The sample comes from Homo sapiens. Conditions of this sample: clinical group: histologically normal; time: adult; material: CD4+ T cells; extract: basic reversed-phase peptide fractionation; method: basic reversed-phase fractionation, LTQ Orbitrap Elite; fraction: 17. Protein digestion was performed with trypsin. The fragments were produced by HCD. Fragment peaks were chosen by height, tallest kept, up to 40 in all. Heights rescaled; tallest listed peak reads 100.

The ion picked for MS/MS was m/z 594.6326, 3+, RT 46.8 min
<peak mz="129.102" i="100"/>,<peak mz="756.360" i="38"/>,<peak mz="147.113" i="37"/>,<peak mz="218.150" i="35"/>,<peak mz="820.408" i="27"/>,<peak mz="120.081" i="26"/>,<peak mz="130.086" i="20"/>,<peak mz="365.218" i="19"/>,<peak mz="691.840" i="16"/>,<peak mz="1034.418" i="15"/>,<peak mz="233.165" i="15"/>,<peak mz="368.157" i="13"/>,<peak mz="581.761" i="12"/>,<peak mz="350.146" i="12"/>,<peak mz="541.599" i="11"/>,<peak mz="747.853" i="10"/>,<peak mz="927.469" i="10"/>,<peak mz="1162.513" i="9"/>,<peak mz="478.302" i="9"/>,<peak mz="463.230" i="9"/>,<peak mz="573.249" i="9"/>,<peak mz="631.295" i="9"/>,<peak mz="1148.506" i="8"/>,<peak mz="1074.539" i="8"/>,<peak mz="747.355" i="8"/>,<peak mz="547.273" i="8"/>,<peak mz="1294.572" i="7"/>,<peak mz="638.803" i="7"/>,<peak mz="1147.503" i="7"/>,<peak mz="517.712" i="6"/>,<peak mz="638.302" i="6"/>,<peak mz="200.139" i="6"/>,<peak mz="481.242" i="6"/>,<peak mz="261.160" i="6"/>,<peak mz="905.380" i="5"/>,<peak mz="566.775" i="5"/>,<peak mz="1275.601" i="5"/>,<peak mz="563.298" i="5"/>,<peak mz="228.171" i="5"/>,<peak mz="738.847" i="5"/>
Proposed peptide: (+43.01)-VKEDRFENNELFAK [confident]
Formula: C78H120N22O26; Error: +0.9 ppm; Share of listed intensity explained: 66%; Cleavages seen: 7 of 13; Species: Homo sapiens; Precursor neutral mass: 1780.876 Da; Stretches of unproven order: D4-E10
Matched peaks:
<peak mz="129.102" i="100"/> (y(1)-H2O),<peak mz="756.360" i="38"/> (y(12)++),<peak mz="147.113" i="37"/> (y(1)),<peak mz="218.150" i="35"/> (y(2)),<peak mz="820.408" i="27"/> (y(13)++),<peak mz="120.081" i="26"/> (F immonium),<peak mz="130.086" i="20"/> (y(1)-NH3),<peak mz="365.218" i="19"/> (y(3)),<peak mz="691.840" i="16"/> (y(11)++),<peak mz="1034.418" i="15"/> (?),<peak mz="233.165" i="15"/> (LF-CO internal),<peak mz="368.157" i="13"/> (?),<peak mz="581.761" i="12"/> (?),<peak mz="350.146" i="12"/> (?),<peak mz="541.599" i="11"/> (?),<peak mz="747.853" i="10"/> (y(12)-NH3++),<peak mz="927.469" i="10"/> (?),<peak mz="1162.513" i="9"/> (?),<peak mz="478.302" i="9"/> (y(4)),<peak mz="463.230" i="9"/> (?),<peak mz="573.249" i="9"/> (?),<peak mz="631.295" i="9"/> (?),<peak mz="1148.506" i="8"/> (?),<peak mz="1074.539" i="8"/> (?),<peak mz="747.355" i="8"/> (y(12)-H2O++),<peak mz="547.273" i="8"/> (y(9)-H2O++),<peak mz="1294.572" i="7"/> (?),<peak mz="638.803" i="7"/> (?),<peak mz="1147.503" i="7"/> (?),<peak mz="517.712" i="6"/> (?),<peak mz="638.302" i="6"/> (?),<peak mz="200.139" i="6"/> (y(2)-H2O),<peak mz="481.242" i="6"/> (?),<peak mz="261.160" i="6"/> (LF internal),<peak mz="905.380" i="5"/> (?),<peak mz="566.775" i="5"/> (?),<peak mz="1275.601" i="5"/> (?),<peak mz="563.298" i="5"/> (?),<peak mz="228.171" i="5"/> (?),<peak mz="738.847" i="5"/> (?)